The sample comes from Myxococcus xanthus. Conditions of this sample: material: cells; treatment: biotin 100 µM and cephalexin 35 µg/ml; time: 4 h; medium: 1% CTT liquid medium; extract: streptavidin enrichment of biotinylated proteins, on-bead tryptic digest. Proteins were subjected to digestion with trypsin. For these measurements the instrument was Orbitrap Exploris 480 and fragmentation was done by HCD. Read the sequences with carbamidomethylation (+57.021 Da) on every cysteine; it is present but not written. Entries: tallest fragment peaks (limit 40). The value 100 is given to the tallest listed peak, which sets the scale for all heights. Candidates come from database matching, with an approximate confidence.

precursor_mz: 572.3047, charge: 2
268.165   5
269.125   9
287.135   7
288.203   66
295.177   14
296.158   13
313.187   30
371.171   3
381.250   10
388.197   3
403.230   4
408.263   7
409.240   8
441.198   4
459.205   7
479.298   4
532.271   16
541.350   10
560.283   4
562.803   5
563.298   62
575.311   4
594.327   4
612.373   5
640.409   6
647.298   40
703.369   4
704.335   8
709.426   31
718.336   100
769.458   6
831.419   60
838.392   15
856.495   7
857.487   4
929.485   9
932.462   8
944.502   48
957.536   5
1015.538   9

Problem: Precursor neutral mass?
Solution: The m/z less the proton mass (1.00728), all multiplied by 2, is 1142.595 Da.

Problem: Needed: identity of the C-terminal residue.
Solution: R = arginine.

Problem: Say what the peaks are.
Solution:
m/z 718.336: y6
m/z 288.203: y2
m/z 563.298: prec-H2O^2
m/z 831.419: y7
m/z 944.502: y8
m/z 647.298: y5
m/z 313.187: b3
m/z 532.271: y4
m/z 838.392: b8-H2O
m/z 295.177: b3-H2O
m/z 296.158: b3-NH3
m/z 1015.538: y9
m/z 409.240: b4-NH3
m/z 408.263: b4-H2O
m/z 594.327: b6-H2O
m/z 403.230: y3
m/z 479.298: b5-H2O

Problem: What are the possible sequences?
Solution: QALLADEDLR
Posterior probability: 99%
Other contenders: none

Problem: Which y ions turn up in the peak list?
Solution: y2, y3, y4, y5, y6, y7, y8 and y9.

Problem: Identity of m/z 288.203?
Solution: The ion observed at m/z 288.203 is y2. It represents the last 2 residues (LR), charge 1+.

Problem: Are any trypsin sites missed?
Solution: No site was missed.